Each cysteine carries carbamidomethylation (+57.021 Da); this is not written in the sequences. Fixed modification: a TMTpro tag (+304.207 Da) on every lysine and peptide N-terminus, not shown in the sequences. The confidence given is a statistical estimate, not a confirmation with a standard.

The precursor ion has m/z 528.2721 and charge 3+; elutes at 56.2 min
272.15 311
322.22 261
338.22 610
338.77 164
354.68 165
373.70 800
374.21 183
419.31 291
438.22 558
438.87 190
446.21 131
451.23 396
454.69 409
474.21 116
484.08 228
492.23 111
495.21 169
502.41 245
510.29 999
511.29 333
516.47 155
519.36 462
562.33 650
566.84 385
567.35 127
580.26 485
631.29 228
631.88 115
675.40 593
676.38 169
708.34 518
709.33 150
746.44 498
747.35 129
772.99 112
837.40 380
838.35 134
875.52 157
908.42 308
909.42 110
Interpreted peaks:
- y2 +FR, 322.22
- y3 +E, 451.23
- y4 +E, 580.26
- y5 +Q, 708.34
- y5²⁺, 354.68
- y6 +E, 837.40
- y6²⁺, 419.31
- y7 +A, 908.42
- y7²⁺, 454.69
- b2 +QE, 562.33
- b3 +L, 675.40
- b4 +A, 746.44
- b5 +E, 875.52
- b5²⁺, 438.22
- b7²⁺ +QE, 566.84
- b8²⁺ +E, 631.29
- b6²⁺ or y8-H2O²⁺, 502.41
- b3 isotope, 676.38
- y5 isotope, 709.33
- b4 isotope, 747.35
- y6 isotope, 838.35
- y7 isotope, 909.42
Hits: {"QELAEQEEFR": 0.99}
Modified residues: only the fixed ones; Calculated mass: 1581.7959 Da; Mass error: -0.9 ppm; Intensity explained: 58%; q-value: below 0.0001; Measured neutral mass: 1581.794 Da; Residues whose order the peaks leave open: Q1-E2, F9-R10

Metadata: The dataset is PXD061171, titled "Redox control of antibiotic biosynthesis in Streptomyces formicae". Taxon: Streptomyces formicae. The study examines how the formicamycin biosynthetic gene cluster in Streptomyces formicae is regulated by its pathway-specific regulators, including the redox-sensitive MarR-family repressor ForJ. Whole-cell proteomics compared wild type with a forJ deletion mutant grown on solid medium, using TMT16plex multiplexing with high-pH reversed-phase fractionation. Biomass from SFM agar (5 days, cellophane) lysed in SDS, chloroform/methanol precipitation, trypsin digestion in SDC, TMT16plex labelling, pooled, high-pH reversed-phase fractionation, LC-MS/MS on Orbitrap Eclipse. Experimental condition: material: whole-cell biomass; medium: SFM agar; time: 5 days growth. The protease used was trypsin. Recorded with CID fragmentation (instrument: Orbitrap Eclipse). Fragment masses are of low resolution, good to about 0.5 m/z.